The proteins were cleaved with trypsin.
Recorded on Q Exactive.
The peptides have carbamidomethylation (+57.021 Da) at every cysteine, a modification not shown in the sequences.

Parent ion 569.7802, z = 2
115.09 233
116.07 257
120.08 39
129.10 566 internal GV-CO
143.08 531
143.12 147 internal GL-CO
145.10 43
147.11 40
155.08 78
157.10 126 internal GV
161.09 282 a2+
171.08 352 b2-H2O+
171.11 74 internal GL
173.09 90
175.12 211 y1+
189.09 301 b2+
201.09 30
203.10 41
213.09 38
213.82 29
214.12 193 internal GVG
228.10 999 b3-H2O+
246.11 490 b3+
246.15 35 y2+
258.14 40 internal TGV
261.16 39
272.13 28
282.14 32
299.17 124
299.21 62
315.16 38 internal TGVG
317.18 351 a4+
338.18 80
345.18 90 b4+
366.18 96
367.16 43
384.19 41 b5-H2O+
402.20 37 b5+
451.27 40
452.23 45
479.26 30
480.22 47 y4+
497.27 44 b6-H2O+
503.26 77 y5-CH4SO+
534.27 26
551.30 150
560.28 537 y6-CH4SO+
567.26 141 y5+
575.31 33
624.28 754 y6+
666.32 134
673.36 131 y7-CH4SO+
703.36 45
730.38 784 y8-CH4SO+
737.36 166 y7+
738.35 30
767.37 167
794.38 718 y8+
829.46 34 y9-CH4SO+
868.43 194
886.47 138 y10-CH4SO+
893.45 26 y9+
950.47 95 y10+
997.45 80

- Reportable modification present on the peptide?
  Affirmative: oxidation on M10.

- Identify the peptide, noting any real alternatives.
  STGVGLGSSM(+15.99)AR
Confidence: almost certain

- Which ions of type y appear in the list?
  y1, y2, y4, y5, y6, y7, y8, y9 and y10.

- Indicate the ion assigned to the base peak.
  The signal at m/z 228.10 corresponds to b3-H2O+, namely the first 3 residues (STG), charge 1+ after loss of water.

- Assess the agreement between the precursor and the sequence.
  Taking 569.7797 as the calculated m/z, the error equals +0.9 ppm.